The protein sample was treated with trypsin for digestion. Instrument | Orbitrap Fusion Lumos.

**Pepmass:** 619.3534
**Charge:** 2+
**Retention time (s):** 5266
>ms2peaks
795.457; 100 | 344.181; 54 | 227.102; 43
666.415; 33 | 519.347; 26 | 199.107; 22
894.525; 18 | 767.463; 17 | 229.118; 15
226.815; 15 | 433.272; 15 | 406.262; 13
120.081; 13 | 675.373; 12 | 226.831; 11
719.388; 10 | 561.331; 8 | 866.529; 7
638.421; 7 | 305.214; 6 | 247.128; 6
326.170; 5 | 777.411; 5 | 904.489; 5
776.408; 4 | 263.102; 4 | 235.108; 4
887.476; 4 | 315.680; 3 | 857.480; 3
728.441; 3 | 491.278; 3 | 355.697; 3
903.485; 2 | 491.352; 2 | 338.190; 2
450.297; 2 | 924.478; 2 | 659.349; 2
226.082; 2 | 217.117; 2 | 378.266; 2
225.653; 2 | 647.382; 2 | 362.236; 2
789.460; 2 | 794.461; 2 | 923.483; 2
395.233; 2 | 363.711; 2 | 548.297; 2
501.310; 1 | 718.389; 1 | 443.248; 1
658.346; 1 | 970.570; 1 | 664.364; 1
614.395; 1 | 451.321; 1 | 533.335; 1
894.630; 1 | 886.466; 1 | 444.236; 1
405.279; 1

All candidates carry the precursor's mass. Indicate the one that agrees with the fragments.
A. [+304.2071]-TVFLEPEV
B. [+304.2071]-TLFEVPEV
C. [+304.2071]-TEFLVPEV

[+304.2071]-TLFEVPEV, candidate B. Counting the matched b and y ions gives 4 for A, 8 for B and 6 for C.

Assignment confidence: high, 99%
Peak annotations: b4 (795.46); y3 (344.18); internal PE (227.10); b3 (666.42); b2 (519.35); internal PE-CO (199.11); b5 (894.53); a4 (767.46); y2-H2O (229.12); b1 (406.26); imm F (120.08); a5 (866.53); a3 (638.42); whole tag (305.21); y2 (247.13); y3-H2O (326.17); a2 (491.35); a1 (378.27); y4 (443.25)
Probably co-isolated: [+304.2071]-GELDPALENLAAALR (3+), giving b2 (491.28); y5 (501.31); y6 (614.40); b4 (719.39); y7 (728.44); y8 (857.48); b6 (887.48); y9 (970.57)